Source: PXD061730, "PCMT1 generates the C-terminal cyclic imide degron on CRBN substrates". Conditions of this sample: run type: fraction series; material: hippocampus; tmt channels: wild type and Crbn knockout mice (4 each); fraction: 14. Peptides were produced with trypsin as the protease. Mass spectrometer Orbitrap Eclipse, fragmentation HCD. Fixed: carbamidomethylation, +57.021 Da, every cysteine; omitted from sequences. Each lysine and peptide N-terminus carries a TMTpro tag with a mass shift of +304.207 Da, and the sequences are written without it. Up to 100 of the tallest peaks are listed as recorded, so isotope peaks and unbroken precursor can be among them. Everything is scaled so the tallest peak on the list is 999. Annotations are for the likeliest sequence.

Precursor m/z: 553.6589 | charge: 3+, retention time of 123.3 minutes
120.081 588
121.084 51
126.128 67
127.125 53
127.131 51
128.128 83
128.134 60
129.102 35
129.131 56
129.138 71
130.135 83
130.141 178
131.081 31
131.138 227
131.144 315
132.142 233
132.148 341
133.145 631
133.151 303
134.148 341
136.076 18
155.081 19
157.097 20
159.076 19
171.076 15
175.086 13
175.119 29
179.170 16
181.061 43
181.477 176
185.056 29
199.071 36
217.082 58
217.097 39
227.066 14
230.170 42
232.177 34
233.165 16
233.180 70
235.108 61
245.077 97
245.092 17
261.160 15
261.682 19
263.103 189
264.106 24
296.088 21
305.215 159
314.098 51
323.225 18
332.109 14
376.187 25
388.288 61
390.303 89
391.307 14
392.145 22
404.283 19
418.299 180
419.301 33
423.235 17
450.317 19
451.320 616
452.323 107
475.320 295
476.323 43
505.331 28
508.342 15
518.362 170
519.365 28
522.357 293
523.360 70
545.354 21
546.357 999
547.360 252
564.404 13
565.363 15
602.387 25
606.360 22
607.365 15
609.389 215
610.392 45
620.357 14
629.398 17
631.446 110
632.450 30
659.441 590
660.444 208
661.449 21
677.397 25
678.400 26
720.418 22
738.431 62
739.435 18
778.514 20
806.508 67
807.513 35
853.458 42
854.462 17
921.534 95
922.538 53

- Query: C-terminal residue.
  Lysine [K].

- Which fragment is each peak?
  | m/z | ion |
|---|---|
| 120.08 | Imm-F |
| 121.08 | Imm-F 13C |
| 126.13 | reporter |
| 127.13 | reporter |
| 127.13 | reporter |
| 128.13 | reporter |
| 128.13 | reporter |
| 129.13 | reporter |
| 129.14 | reporter |
| 130.14 | reporter |
| 130.14 | reporter |
| 131.08 | internal SA-CO |
| 131.14 | reporter |
| 131.14 | reporter |
| 132.14 | reporter |
| 132.15 | reporter |
| 133.15 | reporter |
| 133.15 | reporter |
| 134.15 | reporter |
| 159.08 | internal SA |
| 199.07 | internal ES-H2O |
| 217.08 | internal ES |
| 227.07 | internal DE-H2O |
| 233.17 | internal IF-CO |
| 235.11 | internal FD-CO |
| 245.08 | internal DE |
| 261.16 | internal IF |
| 261.68 | y2²⁺ |
| 263.10 | internal FD |
| 264.11 | internal FD 13C |
| 305.22 | cleaved tag |
| 314.10 | internal DES-H2O |
| 332.11 | internal DES |
| 376.19 | internal IFD |
| 390.30 | a1 |
| 391.31 | a1 13C |
| 392.15 | internal FDE |
| 418.30 | b1 |
| 419.30 | b1 13C |
| 451.32 | y1 |
| 452.32 | y1 13C |
| 475.32 | b2 |
| 476.32 | b2 13C |
| 505.33 | y2-NH3 |
| 518.36 | a3 |
| 519.37 | a3 13C |
| 522.36 | y2 |
| 523.36 | y2 13C |
| 546.36 | b3 |
| 547.36 | b3 13C |
| 609.39 | y3 |
| 610.39 | y3 13C |
| 631.45 | a4 |
| 632.45 | a4 13C |
| 659.44 | b4 |
| 660.44 | b4 13C |
| 661.45 | b4 13C2 |
| 720.42 | y4-H2O |
| 738.43 | y4 |
| 739.44 | y4 13C |
| 778.51 | a5 |
| 806.51 | b5 |
| 807.51 | b5 13C |
| 853.46 | y5 |
| 854.46 | y5 13C |
| 921.53 | b6 |
| 922.54 | b6 13C |

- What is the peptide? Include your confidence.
  IGAIFDESAK
Match probability: 99%

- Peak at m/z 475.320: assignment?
  m/z 475.320 is identified as b2, representing the first 2 residues (IG), charge 1+.

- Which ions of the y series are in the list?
  y1, y2, y3, y4 and y5.